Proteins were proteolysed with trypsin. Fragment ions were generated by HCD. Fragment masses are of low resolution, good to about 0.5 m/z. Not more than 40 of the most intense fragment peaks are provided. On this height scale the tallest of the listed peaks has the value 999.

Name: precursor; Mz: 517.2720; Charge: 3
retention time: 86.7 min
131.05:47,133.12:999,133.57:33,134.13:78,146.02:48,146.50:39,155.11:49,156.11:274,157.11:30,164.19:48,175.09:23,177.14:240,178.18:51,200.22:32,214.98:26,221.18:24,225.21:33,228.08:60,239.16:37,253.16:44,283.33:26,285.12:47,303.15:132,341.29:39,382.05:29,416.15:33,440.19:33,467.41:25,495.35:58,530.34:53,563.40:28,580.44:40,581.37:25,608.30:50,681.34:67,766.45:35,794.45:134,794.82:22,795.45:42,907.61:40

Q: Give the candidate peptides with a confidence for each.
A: LEDHLEGIINIFH [near certain]

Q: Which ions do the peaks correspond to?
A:
y1+: 156.11
b7+: 794.45
y2+: 303.15
b4+: 495.35
y4+: 530.34
b5+: 608.30
b8+: 907.61
b2-H2O+: 225.21
y3+: 416.15

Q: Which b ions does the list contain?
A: b4, b5, b7 and b8.

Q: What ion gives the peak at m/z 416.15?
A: m/z 416.15 is identified as y3+, representing the last 3 residues (IFH), charge 1+.

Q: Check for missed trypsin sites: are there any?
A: The peptide contains none.